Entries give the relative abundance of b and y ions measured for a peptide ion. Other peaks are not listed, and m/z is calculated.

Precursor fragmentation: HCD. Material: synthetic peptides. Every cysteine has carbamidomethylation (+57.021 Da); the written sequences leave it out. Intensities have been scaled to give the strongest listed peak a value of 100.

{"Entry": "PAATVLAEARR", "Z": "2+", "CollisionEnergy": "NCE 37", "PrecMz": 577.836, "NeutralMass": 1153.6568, "mz": [169.10, 175.12, 240.13, 341.18, 402.26, 440.25, 458.27, 493.79, 529.31, 531.30, 553.33, 602.34, 715.42, 814.49, 915.54, 980.55, 986.57, 1057.61], "i": [74, 100, 55, 38, 21, 16, 8, 25, 23, 12, 8, 28, 52, 18, 20, 15, 18, 21], "assignment": ["b2", "y1", "b3", "b4", "y3", "b5", "y8++", "y9++", "y10++", "y4", "b6", "y5", "y6", "y7", "y8", "b10", "y9", "y10"]}

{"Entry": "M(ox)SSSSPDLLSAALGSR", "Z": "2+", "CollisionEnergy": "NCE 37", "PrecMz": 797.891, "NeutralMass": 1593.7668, "mz": [175.12, 235.07, 262.15, 319.17, 322.11, 409.14, 432.26, 496.17, 503.29, 550.31, 574.33, 661.36, 774.45, 887.53, 1002.56, 1099.61, 1186.64, 1273.67, 1360.71, 1447.74], "i": [11, 80, 3, 15, 15, 2, 11, 1, 14, 3, 15, 51, 33, 43, 13, 100, 23, 24, 14, 5], "assignment": ["y1", "b2", "y2", "y3", "b3", "b4", "y4", "b5", "y5", "y11++", "y6", "y7", "y8", "y9", "y10", "y11", "y12", "y13", "y14", "y15"]}

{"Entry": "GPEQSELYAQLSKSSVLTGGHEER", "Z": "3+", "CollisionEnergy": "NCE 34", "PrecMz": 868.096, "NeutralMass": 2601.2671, "mz": [155.08, 175.12, 284.12, 304.16, 412.18, 433.20, 627.28, 684.31, 741.34, 750.39, 785.35, 849.94, 898.44, 931.47, 988.02, 988.50, 997.51, 1052.54, 1084.54, 1085.54, 1096.05, 1171.57, 1299.67, 1386.70, 1499.78], "i": [58, 71, 46, 24, 22, 13, 19, 51, 11, 12, 65, 34, 77, 27, 21, 21, 29, 29, 45, 18, 29, 100, 24, 44, 22], "assignment": ["b2", "y1", "b3", "y2", "b4", "y3", "y5", "y6", "b7", "y14++", "y7", "y16++", "y8", "y17++", "y18++", "b19++", "y9", "y19++", "y10", "b21++", "y20++", "y11", "y12", "y13", "y14"]}

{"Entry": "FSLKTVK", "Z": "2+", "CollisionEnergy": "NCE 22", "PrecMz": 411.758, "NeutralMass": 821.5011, "mz": [147.11, 235.11, 246.18, 294.71, 338.22, 347.23, 348.19, 475.32, 476.29, 577.33, 588.41, 675.44], "i": [40, 40, 5, 8, 42, 16, 1, 25, 4, 8, 89, 100], "assignment": ["y1", "b2", "y2", "y5++", "y6++", "y3", "b3", "y4", "b4", "b5", "y5", "y6"]}